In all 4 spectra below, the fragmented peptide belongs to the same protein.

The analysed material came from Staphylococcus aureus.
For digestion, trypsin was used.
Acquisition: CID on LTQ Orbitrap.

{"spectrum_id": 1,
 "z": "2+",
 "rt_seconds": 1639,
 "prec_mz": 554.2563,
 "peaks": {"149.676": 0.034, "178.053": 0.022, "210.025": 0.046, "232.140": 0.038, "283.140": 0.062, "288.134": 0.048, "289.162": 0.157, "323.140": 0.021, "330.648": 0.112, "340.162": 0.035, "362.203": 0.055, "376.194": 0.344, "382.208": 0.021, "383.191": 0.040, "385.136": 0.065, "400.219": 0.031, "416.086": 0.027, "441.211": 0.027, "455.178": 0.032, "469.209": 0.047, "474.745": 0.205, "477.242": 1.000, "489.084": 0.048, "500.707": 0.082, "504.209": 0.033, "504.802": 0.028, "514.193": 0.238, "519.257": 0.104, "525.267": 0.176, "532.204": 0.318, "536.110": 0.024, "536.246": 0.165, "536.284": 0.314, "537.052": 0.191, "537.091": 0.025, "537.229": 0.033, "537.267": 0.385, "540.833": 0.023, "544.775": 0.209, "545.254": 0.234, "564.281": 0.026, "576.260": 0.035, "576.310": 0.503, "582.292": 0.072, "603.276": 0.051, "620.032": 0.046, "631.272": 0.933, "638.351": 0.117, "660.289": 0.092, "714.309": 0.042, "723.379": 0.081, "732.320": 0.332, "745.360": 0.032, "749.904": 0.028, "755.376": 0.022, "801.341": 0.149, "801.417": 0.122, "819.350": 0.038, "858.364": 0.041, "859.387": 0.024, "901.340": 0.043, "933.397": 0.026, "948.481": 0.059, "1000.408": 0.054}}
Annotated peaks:
ion	m/z
y2 +GR	232.140
y3 +G	289.162
y4 +S	376.194
y5 +T	477.242
y6 +V	576.310
y7 +F	723.379
b4	385.136
b5 +F	532.204
b6 +V	631.272
b7 +T	732.320
b8 +S	819.350
b10 +GG	933.397
b5-H2O	514.193
b7-H2O	714.309
b8-H2O	801.341
b9-H2O	858.364
a5	504.209
a6	603.276
prec-H2O^2	545.254
Likeliest peptide: (pyro)-QGDTFVTSGGR
Match probability: 99%
Alternatives: n/a

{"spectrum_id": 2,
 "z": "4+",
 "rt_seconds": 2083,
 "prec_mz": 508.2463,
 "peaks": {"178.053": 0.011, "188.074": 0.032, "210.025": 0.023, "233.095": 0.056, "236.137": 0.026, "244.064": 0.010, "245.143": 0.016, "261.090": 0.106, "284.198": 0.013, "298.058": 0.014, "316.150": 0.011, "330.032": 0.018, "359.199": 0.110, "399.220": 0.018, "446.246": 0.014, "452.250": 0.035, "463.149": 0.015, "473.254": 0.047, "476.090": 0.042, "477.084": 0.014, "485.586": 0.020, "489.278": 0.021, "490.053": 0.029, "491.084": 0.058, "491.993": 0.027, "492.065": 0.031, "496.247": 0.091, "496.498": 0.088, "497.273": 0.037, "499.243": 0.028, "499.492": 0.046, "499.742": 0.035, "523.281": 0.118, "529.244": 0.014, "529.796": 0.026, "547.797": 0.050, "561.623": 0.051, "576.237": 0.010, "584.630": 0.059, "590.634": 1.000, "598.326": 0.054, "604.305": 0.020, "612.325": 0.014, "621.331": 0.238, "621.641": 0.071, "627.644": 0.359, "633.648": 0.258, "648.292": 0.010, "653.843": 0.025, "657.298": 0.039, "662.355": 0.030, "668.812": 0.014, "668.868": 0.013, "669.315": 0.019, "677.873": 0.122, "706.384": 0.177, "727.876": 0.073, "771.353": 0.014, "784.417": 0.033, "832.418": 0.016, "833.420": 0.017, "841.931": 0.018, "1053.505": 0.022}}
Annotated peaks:
ion	m/z
y4	489.278
y4^2	245.143
y5 +D	604.305
y6^2 +L	359.199
y7 +D	832.418
y8^2 +I	473.254
y9^2 +I	529.796
y10^2 +H	598.326
y10^3	399.220
y11^2 +Q	662.355
y12^2 +M	727.876
y12^3	485.586
y13^2 +L	784.417
y13^3	523.281
y14^2 +D	841.931
y14^3	561.623
y15^3 +S	590.634
y16^3 +E	633.648
b2 +ME	261.090
b4 +SD	463.149
b5 +L	576.237
b11^2	657.298
b13^2 +LD	771.353
y4-H2O^2	236.137
y11-NH3^2	653.843
y14-NH3^2	833.420
b11-H2O^2	648.292
a2	233.095
int. SDL	316.150
Likeliest peptide: MESDLMQHIIDLDEGKR
Match probability: 99%
Alternatives: n/a

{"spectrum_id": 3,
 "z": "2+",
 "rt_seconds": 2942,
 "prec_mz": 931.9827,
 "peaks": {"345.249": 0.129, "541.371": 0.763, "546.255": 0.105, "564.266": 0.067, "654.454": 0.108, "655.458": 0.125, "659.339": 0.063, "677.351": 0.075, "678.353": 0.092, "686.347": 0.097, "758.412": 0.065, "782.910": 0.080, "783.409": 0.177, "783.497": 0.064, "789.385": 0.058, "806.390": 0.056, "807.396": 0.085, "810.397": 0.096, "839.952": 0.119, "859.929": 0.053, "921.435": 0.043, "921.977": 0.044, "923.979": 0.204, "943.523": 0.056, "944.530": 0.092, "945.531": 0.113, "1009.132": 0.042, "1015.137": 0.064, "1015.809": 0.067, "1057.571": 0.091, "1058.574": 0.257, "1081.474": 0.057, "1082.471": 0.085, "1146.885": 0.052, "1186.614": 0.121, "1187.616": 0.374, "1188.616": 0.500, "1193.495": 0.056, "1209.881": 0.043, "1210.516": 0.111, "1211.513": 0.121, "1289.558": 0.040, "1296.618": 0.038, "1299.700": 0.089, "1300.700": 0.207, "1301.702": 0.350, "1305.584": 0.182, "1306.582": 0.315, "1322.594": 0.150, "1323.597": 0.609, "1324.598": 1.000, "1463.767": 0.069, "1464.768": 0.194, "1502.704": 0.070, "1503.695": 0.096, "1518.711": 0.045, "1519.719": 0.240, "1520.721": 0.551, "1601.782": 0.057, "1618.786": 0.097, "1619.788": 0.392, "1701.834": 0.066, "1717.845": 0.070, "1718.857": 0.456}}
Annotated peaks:
ion	m/z
y3 +VVK	345.249
y5 +PV	541.371
y6 +L	654.454
y7 +E	783.497
y8 +C(cam)	943.523
y9 +N	1057.571
y10 +E	1186.614
y11 +I	1299.700
b5	564.266
b6 +I	677.351
b7 +E	806.390
b11	1322.594
b13 +PV	1518.711
b5-H2O	546.255
b6-H2O	659.339
Likeliest peptide: DALTYIENC(cam)ELPVVVK
Match probability: 99%
Alternatives: n/a

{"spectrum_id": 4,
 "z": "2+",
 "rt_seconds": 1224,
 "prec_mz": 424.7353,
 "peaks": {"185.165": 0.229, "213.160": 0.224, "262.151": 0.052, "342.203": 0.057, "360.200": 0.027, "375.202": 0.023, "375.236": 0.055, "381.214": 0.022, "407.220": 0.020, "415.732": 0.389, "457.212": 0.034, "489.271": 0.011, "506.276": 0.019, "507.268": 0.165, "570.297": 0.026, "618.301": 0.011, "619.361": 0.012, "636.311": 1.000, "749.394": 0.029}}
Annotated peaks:
ion	m/z
y3 +NAR	360.200
y4 +F	507.268
y5 +E	636.311
y6 +I	749.394
y6^2	375.202
b2 +VI	213.160
b3 +E	342.203
b4 +F	489.271
y5-H2O	618.301
a2	185.165
prec-H2O^2	415.732
Likeliest peptide: VIEFNAR
Match probability: 99%
Alternatives: n/a

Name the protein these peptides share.
Phosphoribosylamine--glycine ligase (purD, P65895).

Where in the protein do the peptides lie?
DALTYIENCELPVVVK (129-144), VIEFNAR (279-285), MESDLMQHIIDLDEGKR (298-314), QGDTFVTSGGR (361-371).

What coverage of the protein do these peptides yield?
Sequence coverage is 12% (51 of 415 residues).